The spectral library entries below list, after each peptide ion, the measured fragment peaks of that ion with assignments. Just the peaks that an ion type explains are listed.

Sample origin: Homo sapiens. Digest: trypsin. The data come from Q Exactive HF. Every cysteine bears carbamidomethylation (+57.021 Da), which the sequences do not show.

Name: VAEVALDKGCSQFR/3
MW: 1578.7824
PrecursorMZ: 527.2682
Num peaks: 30
102.056 131 imm. E
143.118 846 a2
157.133 215 AL-CO internal
171.113 839 b2
173.093 71 AE-CO internal
175.119 366 y1
185.129 99 AL internal
201.088 139 AE internal
201.124 310 EV-CO internal
216.135 137 DK-CO internal
229.119 74 EV internal
244.129 110 DK internal
282.146 104 b3-H2O
300.155 734 b3
371.194 64 AEVA internal
441.717 274 y7 2+
499.231 308 y8 2+
555.774 263 y9 2+
591.287 551 y10 2+
640.822 385 y11 2+
696.342 92 y12-H2O 2+
696.844 97 y12-NH3 2+
697.319 252 y5
705.342 95 y12 2+
740.863 221 y13 2+
754.331 999 y6
882.419 384 y7
997.447 539 y8
1110.535 255 y9
1181.578 131 y10
Chance of being right: 0.99

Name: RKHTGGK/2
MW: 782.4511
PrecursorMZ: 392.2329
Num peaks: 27
110.072 133 imm. H
112.087 100 imm. R-NH3
129.102 999 y1-H2O
130.087 332 y1-NH3
147.113 341 y1
186.124 188 y2-H2O
204.134 327 y2
239.115 37 HT internal
261.155 334 y3
268.177 61 b2-NH3
285.202 234 b2
290.669 44 b5 2+
319.181 236 b6 2+
362.203 259 y4
383.226 670 precursor-H2O 2+
383.721 367 precursor-NH3 2+
394.268 73 a3
404.252 127 b3-H2O
422.265 213 b3
481.254 61 y5-H2O
499.265 64 y5
505.304 69 b4-H2O
523.313 39 b4
580.337 213 b5
609.357 78 a6
620.330 47 b6-NH3
637.353 346 b6
Chance of being right: 0.98

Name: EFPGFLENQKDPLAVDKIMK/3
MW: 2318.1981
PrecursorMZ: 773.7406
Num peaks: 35
120.081 371 imm. F
129.102 336 y1-H2O
130.086 57 y1-NH3
147.113 92 y1
155.081 294 PG internal
183.149 144 PL-CO internal
211.144 66 PL internal
244.130 114 KD internal
249.123 999 a2
259.107 110 b2-H2O
277.118 141 b2
278.151 129 y2
302.149 325 FPG internal
391.236 89 y3
413.181 60 b4-H2O
415.233 107 PGFL internal
507.805 163 y9 2+
519.331 148 y4
544.276 149 PGFLE internal
565.313 60 y10 2+
624.366 66 PLAVDK internal
634.357 134 y5
681.701 171 y18 3+
733.424 152 y6
804.465 296 y7
814.931 60 y14 2+
871.479 116 y15 2+
917.543 66 y8
945.016 53 y16 2+
945.511 69 y16 2+ 13C
973.522 142 y17 2+
1013.520 80 y18-NH3 2+
1014.599 417 y9
1022.052 223 y18 2+
1129.625 138 y10
Chance of being right: 0.99

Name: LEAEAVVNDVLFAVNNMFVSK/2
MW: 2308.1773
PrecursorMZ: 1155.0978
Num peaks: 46
120.082 127 imm. F
129.103 213 y1-H2O
171.113 92 AV internal
201.087 734 EA internal
215.140 250 a2
216.135 99 y2-H2O
234.145 668 y2
243.134 812 b2
270.182 102 AVV internal
272.124 985 AEA internal
300.154 332 EAV internal
312.119 297 EAE-H2O internal
314.171 741 b3
329.145 296 VND internal
330.129 242 EAE internal
333.213 383 y3
360.133 208 NNM internal
371.192 410 AEAV internal
393.158 114 NMF internal
401.168 494 EAEA internal
425.206 285 b4-H2O
428.212 106 VVND internal
443.216 388 b4
480.283 481 y4
486.253 131 a5
496.236 122 b5-H2O
507.202 124 NNMF internal
514.247 755 b5
585.323 295 a6
611.320 298 y5
613.318 623 b6
708.346 97 y6-NH3
712.396 111 b7
725.363 360 y6
822.379 111 y7-NH3
839.405 999 y7
923.447 100 b9-H2O
938.478 691 y8
941.452 139 b9
1009.514 678 y9
1269.670 806 y11
1368.726 311 y12
1483.752 258 y13
1597.802 534 y14
1679.822 102 y15-NH3
1696.893 433 y15
Chance of being right: 0.99